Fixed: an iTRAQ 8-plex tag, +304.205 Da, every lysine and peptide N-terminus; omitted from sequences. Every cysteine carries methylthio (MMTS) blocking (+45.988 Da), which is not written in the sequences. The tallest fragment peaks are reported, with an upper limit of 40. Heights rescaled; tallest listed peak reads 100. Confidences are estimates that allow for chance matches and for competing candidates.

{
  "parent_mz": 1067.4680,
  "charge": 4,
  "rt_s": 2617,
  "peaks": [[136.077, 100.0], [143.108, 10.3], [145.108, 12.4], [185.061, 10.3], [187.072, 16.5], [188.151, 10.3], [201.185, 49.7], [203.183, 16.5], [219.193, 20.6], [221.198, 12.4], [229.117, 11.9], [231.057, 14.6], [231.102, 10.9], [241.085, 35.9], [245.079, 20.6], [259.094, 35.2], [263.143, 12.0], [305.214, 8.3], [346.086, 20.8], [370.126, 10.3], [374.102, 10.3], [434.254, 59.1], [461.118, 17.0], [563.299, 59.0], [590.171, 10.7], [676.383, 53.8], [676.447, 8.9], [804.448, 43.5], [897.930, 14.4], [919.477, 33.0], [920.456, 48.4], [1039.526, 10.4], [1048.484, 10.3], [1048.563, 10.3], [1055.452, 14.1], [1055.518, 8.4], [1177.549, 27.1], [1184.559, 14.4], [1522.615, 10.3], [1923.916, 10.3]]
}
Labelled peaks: 136.077 is imm(Y) | 187.072 is int EG | 229.117 is int VE | 245.079 is int DE | 259.094 is int EE | 305.214 is tag ion | 346.086 is int DDD | 434.254 is b1 | 461.118 is int DDDD | 563.299 is b2 | 676.383 is b3 | 804.448 is b4 | 897.930 is y13²⁺ | 919.477 is b5 | 1177.549 is b7 | 1522.615 is b10 | 1923.916 is y14
Ranked matches:
* EEIQDEEDDDDYVEEGEEEEEEEEGGLRGEK (90%)
Molecular formula: C160[13C]14H264N42[15N]2O80
Monoisotopic mass: 4265.8353 Da
Precursor mass error: +1.8 ppm
Explained intensity: 59%
Bond coverage: 9 of 30
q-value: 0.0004
Protein match: Acidic leucine-rich nuclear phosphoprotein 32 family member E (ANP32E, Q9BTT0)
Protein positions: 224-254
Protein's organism: Homo sapiens
Observed mass: 4265.843 Da

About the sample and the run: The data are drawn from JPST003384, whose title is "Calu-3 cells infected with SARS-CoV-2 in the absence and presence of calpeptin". Organism(s): Homo sapiens. Conditions of this sample: strain: Calu-3; material: cells. Proteolysis was carried out with trypsin. The measurements were made on TripleTOF 5600.